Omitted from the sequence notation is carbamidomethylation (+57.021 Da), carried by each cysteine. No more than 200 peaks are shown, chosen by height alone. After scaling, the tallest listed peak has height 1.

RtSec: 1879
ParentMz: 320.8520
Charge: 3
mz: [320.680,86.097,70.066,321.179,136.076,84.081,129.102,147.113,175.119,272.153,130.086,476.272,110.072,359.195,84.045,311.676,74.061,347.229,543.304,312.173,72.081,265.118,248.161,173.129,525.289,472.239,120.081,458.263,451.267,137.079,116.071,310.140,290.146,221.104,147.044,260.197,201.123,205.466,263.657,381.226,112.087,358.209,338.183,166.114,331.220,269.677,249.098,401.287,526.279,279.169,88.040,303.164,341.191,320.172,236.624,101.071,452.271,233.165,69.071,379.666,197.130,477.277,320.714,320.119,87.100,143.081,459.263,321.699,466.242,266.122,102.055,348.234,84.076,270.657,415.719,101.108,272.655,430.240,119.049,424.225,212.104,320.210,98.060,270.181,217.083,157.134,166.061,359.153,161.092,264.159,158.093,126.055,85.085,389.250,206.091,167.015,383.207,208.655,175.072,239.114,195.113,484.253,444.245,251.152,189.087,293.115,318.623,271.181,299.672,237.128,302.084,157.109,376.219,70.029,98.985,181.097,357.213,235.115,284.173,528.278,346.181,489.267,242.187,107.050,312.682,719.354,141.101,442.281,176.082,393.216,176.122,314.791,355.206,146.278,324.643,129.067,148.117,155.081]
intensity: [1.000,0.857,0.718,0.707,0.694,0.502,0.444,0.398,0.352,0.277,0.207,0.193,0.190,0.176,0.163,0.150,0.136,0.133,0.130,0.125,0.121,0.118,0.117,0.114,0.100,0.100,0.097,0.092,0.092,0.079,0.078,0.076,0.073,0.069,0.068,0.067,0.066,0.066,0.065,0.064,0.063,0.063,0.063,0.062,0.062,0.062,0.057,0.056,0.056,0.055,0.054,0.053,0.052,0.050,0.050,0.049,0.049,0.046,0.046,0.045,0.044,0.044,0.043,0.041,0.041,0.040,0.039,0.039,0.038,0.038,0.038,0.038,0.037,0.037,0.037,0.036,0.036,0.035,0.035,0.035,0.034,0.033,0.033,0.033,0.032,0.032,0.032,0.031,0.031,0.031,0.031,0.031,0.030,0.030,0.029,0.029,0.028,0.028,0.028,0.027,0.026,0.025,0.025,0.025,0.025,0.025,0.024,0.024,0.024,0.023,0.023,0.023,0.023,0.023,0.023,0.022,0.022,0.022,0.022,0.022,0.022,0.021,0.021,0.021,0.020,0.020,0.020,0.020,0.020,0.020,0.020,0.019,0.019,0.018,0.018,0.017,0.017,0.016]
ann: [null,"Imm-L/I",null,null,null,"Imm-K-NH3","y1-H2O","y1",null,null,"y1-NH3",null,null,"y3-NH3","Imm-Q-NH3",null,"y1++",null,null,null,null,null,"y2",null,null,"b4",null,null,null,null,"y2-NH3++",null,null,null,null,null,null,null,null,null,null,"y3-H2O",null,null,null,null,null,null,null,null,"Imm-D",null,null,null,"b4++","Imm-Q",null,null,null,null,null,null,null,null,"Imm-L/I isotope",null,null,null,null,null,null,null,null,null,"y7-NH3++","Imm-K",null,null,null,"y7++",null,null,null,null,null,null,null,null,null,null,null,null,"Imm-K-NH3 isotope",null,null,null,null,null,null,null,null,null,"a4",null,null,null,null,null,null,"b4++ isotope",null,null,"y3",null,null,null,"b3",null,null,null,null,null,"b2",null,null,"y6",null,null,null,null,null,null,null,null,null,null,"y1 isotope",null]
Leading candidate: LKDDIQTK
Confidence: high
Formula: C41H73N11O15; Error: +5.6 ppm; Explained intensity: 30%; Bond coverage: 7 of 7; Residues the ladder does not order: none

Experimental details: Organism: Homo sapiens. Sample conditions: material: cells; extract: anti-Flag immunoprecipitation. The digestion used trypsin. Tandem mass spectra were obtained on Q Exactive HF by means of HCD fragmentation.